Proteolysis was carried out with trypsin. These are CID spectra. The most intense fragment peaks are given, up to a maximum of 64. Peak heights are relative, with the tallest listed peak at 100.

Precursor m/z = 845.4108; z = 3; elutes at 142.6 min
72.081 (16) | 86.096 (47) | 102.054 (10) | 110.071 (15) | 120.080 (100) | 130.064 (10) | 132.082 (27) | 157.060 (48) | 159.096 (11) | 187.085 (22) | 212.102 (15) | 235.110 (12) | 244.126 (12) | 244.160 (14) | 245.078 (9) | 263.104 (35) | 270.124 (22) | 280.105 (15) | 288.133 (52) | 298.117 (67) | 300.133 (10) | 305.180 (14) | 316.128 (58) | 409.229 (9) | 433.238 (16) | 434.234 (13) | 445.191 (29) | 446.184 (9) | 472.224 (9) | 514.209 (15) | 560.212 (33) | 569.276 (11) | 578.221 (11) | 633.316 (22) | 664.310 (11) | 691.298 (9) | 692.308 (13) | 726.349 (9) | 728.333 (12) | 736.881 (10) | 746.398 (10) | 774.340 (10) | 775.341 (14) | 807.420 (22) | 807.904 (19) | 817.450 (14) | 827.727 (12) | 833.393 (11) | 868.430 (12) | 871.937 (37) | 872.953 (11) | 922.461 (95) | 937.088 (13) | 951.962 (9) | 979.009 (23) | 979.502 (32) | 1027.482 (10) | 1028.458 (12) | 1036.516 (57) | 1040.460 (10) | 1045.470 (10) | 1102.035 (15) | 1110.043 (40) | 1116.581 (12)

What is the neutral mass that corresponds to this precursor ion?
Mass (neutral) 2533.211 Da, computed as (m/z − 1.00728) × 3.

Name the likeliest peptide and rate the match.
EWFDLTEAAFHAALDAIEAGATGK
Probability correct: 0.99
Competing matches: none

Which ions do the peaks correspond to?
86.096 is immonium L/I, 102.054 is a1, 110.071 is immonium H, 120.080 is immonium F, 244.126 is y6-17^2+, 263.104 is internal-FD, 288.133 is a2, 298.117 is b2-18, 305.180 is y3, 316.128 is b2, 409.229 is y9^2+, 433.238 is y5, 445.191 is b3-18, 560.212 is b4-18, 578.221 is b4, 633.316 is y7, 691.298 is b5, 746.398 is y8, 774.340 is b6-18, 807.420 is y17^2+, 817.450 is y9, 871.937 is y18^2+, 922.461 is y19^2+, 979.009 is y20^2+, 979.502 is y20^2+ iso1, 1036.516 is y21^2+, 1045.470 is b9-18, 1110.043 is y22^2+, 1116.581 is y12

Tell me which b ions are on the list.
b2, b4 and b5.

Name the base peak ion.
That peak, m/z 120.080, is immonium F: the immonium ion of phenylalanine.